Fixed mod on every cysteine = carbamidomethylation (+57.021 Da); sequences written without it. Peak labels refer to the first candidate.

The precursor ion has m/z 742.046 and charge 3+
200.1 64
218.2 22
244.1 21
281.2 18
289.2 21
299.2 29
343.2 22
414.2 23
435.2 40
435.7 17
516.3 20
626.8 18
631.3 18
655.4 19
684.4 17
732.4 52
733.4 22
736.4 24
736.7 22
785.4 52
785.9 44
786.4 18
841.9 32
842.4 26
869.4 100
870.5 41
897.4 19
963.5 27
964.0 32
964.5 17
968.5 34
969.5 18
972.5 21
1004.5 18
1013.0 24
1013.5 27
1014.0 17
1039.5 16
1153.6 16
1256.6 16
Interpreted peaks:
- y9, 968.5
- y10 +A, 1039.5
- b8, 869.4
- b8++, 435.2
- b15++, 785.4
- b16-H2O++, 841.9
- b8 isotope, 870.5
- y9 isotope, 969.5
Sequence: LLETPMAIPAFASQVMGDFGK isolated at M+1
Confidence: 45%
Runners-up: SGGRAILSSCGYQVRSQQNR, probability 10%; anything else, probability 45%
Observed mass: 2223.116 Da (M+1 peak)

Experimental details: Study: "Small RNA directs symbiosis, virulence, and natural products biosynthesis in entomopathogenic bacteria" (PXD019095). Sample: Photorhabdus laumondii. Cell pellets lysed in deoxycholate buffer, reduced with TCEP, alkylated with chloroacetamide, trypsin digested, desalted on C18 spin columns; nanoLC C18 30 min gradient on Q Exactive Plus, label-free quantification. Enzyme used for proteolysis: trypsin. Low-resolution MS/MS; allow 0.5 m/z on fragment masses.